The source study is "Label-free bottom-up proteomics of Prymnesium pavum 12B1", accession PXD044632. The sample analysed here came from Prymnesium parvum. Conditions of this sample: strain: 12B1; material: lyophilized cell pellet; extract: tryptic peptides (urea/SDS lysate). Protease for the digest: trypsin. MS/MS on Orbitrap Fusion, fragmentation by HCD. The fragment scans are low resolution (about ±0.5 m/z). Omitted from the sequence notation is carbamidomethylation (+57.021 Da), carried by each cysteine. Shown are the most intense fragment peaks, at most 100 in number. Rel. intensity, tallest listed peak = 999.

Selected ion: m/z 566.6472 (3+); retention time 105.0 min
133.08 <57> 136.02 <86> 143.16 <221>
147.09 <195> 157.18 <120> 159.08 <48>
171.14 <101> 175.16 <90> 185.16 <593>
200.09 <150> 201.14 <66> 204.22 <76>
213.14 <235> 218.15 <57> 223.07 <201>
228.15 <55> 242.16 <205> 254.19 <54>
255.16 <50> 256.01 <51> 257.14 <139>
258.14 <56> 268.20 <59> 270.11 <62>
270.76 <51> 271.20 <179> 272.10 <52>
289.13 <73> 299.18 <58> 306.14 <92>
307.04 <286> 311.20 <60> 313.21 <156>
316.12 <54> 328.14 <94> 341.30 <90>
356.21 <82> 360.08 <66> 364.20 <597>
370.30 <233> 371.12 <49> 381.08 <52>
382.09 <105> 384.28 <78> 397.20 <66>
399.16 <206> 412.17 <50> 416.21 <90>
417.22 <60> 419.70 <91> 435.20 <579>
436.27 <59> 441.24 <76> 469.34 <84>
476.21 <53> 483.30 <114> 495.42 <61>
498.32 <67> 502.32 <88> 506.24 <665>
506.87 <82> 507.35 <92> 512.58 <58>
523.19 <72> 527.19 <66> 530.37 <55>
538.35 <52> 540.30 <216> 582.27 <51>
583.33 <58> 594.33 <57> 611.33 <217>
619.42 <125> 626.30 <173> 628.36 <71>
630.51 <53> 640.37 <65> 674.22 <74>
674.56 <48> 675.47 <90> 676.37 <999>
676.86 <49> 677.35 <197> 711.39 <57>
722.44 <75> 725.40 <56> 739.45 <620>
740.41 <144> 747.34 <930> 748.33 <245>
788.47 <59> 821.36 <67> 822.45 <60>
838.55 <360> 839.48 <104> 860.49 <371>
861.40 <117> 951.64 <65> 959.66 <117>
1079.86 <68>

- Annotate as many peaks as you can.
  147.09 (y1+) | 185.16 (a2+) | 213.14 (b2+) | 218.15 (y4++) | 242.16 (a3+) | 270.11 (b3+) | 289.13 (y2-H2O+) | 307.04 (y2+) | 313.21 (a4+) | 341.30 (b4+) | 364.20 (y3+) | 419.70 (b9++) | 435.20 (y4+) | 436.27 (y4+ M+1) | 469.34 (b5+) | 506.24 (y5+) | 540.30 (b6+) | 594.33 (b7-NH3+) | 611.33 (b7+) | 619.42 (y6+) | 676.37 (y7+) | 739.45 (b8+) | 740.41 (b8+ M+1) | 747.34 (y8+) | 748.33 (y8+ M+1) | 838.55 (b9+) | 839.48 (b9+ M+1) | 860.49 (y9+) | 861.40 (y9+ M+1) | 951.64 (b10+) | 959.66 (y10+)

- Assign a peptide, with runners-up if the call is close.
  LVGAQAAQVLAGIAAGCK
Confidence: 0.99

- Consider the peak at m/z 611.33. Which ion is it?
  The ion b7+ gives the peak at m/z 611.33; it corresponds to the first 7 residues (LVGAQAA), charge 1+.

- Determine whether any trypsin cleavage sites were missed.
  None were missed.

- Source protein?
  ATP-grasp domain-containing protein (AB1Y20_020128, A0AB34JWF2), residues 769 to 786.

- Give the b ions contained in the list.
  b2, b3, b4, b5, b6, b7, b8, b9 and b10.